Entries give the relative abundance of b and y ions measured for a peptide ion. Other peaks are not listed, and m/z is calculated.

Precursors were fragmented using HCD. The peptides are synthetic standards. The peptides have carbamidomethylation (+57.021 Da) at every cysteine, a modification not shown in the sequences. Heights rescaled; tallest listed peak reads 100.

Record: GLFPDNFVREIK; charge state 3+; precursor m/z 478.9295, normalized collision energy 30
147.113 12 y1+
171.113 11 b2+
260.197 11 y2+
318.181 3 b3+
453.264 12 y7++
510.777 9 y8++
545.341 4 y4+
559.304 100 y9++
632.838 35 y10++
644.409 5 y5+
791.477 3 y6+
905.520 11 y7+
1020.547 12 y8+
1117.600 1 y9+

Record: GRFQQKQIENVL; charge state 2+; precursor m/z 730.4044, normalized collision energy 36
132.102 5 y1+
214.130 12 b2+
231.170 12 y2+
361.198 12 b3+
373.209 6 b6++
437.238 64 b7++
489.257 53 b4+
493.780 25 b8++
558.301 32 b9++
615.323 36 b10++
617.315 100 b5+
664.857 15 b11++
745.410 91 b6+
873.469 57 b7+
986.553 19 b8+
1115.596 41 b9+
1229.639 19 b10+

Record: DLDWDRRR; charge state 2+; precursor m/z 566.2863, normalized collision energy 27
175.119 83 y1+
331.220 4 y2+
394.717 80 y5++
452.231 5 y6++
479.230 10 b7++
487.321 4 y3+
508.773 100 y7++
801.353 6 b6+
957.454 42 b7+

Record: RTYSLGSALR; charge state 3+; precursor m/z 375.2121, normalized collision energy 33
175.119 100 y1+
288.203 22 y2+
359.240 13 y3+
421.219 13 b3+
446.272 15 y4+
503.294 60 y5+
508.251 51 b4+
621.336 5 b5+

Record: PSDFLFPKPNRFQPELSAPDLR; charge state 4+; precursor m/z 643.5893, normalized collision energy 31
175.119 13 y1+
185.092 11 b2+
250.645 9 y4++
286.164 2 y5++
288.203 100 y2+
300.119 14 b3+
447.187 12 b4+
466.747 1 b8++
499.269 3 y9++
500.283 19 y4+
525.609 4 b13+++
560.271 20 b5+
571.320 5 y5+
600.974 8 b15+++
622.339 11 y16+++
638.668 10 b16+++
658.352 19 y6+
667.679 4 b17+++
671.362 8 y17+++
707.340 14 b6+
709.057 4 y18+++
723.880 2 b12++
758.079 5 y19+++
771.436 10 y7+
771.905 2 y13++
787.909 3 b13++
796.422 14 y20+++
804.393 3 b7+
820.431 58 y14++
825.432 29 y21+++
884.479 5 y15++
900.479 3 y8+
900.957 6 b15++
932.488 6 b8+
933.005 29 y16++
957.499 3 b16++
997.531 6 y9+
1001.015 3 b17++
1006.539 4 y17++
1036.534 6 b18++

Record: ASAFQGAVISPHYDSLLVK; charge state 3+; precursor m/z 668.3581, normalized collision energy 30
147.113 39 y1+
159.076 17 b2+
230.114 15 b3+
246.181 24 y2+
359.265 7 y3+
377.182 14 b4+
487.769 17 y8++
536.295 28 y9++
579.811 33 y10++
636.353 22 y11++
685.888 17 y12++
721.406 12 y13++
749.917 100 y14++
813.946 25 y15++
822.904 6 b16++
837.472 9 y7+
879.446 7 b17++
887.480 15 y16++
922.999 8 y17++
1071.583 35 y9+
1158.615 25 y10+
1271.699 17 y11+
1370.768 6 y12+
1498.826 5 y14+

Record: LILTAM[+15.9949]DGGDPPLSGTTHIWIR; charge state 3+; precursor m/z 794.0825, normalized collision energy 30
175.119 4 y1+
227.175 24 b2+
288.203 2 y2+
340.259 4 b3+
362.716 1 y5++
441.307 3 b4+
474.282 10 y3+
492.275 1 y8++
535.791 3 y9++
587.366 4 y4+
592.333 1 y10++
640.859 11 y11++
689.385 100 y12++
724.425 4 y5+
746.899 1 y13++
774.407 1 b7+
803.920 5 y15++
825.473 4 y6+
861.434 8 y16++
926.521 1 y7+
934.952 4 y17++
970.470 5 y18++
983.542 8 y8+
1003.477 4 b10+
1020.994 4 y19++
1070.574 16 y9+
1077.536 1 y20++
1183.658 4 y10+
1280.711 9 y11+
1377.764 15 y12+

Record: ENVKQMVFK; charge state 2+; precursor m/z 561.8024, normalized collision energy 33
147.113 81 y1+
244.093 66 b2+
294.181 100 y2+
300.161 1 b5++
343.161 11 b3+
365.681 1 b6++
390.725 10 y6++
393.250 16 y3+
440.260 13 y7++
471.256 5 b4+
497.281 22 y8++
524.290 24 y4+
599.315 9 b5+
652.349 36 y5+
730.355 16 b6+
780.444 53 y6+
829.424 12 b7+
879.512 19 y7+
976.492 5 b8+
993.555 2 y8+

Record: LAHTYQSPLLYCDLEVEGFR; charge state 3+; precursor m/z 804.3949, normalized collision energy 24
175.119 14 y1+
322.187 11 y2+
379.209 44 y3+
401.198 3 b7++
423.235 2 b4+
425.227 5 y7++
449.725 35 b8++
506.267 36 b9++
508.251 62 y4+
562.756 31 y9++
562.809 47 b10++
586.298 3 b5+
607.320 59 y5+
644.287 44 y10++
644.340 28 b11++
700.829 15 y11++
714.357 15 b6+
724.356 10 b12++
736.362 68 y6+
781.869 20 b13++
801.389 35 b7+
805.898 11 y13++
838.411 14 b14++
849.446 34 y7+
898.442 2 b8+
902.932 16 b15++
952.467 7 b16++
964.473 83 y8+
1011.526 100 b9+
1016.988 4 b17++
1124.504 91 y9+
1124.610 70 b10+
1287.567 80 y10+
1400.651 12 y11+
1447.704 3 b12+
1562.731 5 b13+

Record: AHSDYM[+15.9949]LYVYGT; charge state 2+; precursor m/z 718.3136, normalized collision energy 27
120.066 9 y1+
177.087 14 y2+
209.103 13 b2+
296.135 2 b3+
340.150 23 y3+
361.134 8 b6++
411.162 3 b4+
417.676 26 b7++
439.219 4 y4+
499.208 35 b8++
548.742 9 b9++
574.226 7 b5+
602.282 1 y5+
658.784 1 b11++
721.261 20 b6+
834.345 61 b7+
997.408 77 b8+
1096.477 100 b9+
1259.540 17 b10+
1316.562 3 b11+

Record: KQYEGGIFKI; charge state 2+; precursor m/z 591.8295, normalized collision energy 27
132.102 5 y1+
257.161 8 b2+
260.197 43 y2+
388.701 1 b7++
407.265 19 y3+
420.224 6 b3+
462.235 1 b8++
520.349 2 y4+
526.282 8 b9++
527.782 3 y9++
549.267 8 b4+
606.288 2 b5+
634.392 13 y6+
663.310 7 b6+
763.435 10 y7+
776.394 59 b7+
923.462 100 b8+
926.498 53 y8+
1051.557 8 b9+
1054.557 38 y9+

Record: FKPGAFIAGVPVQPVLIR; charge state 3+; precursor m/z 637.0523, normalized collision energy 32
175.119 10 y1+
276.171 6 b2+
288.203 4 y2+
299.208 8 y5++
363.237 1 y6++
401.287 7 y3+
416.739 1 b8++
445.250 1 b9++
461.298 23 y8++
500.355 5 y4+
501.282 2 b5+
543.311 2 b11++
597.408 100 y5+
648.350 4 b6+
725.467 36 y6+
761.434 5 b7+
824.535 12 y7+
832.472 3 b8+
889.493 22 b9+
921.588 69 y8+
988.561 26 b10+
1020.656 1 y9+
1077.678 3 y10+
1148.715 2 y11+
1184.683 4 b12+
1312.741 1 b13+

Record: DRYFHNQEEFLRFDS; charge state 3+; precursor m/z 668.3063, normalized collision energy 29
106.050 15 y1+
221.077 6 y2+
272.135 5 b2+
360.167 51 b5++
417.188 100 b6++
435.199 7 b3+
481.217 88 b7++
524.246 22 y4+
545.739 56 b8++
582.267 41 b4+
610.260 48 b9++
637.330 30 y5+
642.796 6 y10++
683.794 16 b10++
711.326 12 y11++
719.326 67 b5+
784.399 52 y6+
818.387 5 b12++
833.369 19 b6+
913.441 66 y7+
1042.484 55 y8+
1170.543 17 y9+
1284.585 11 y10+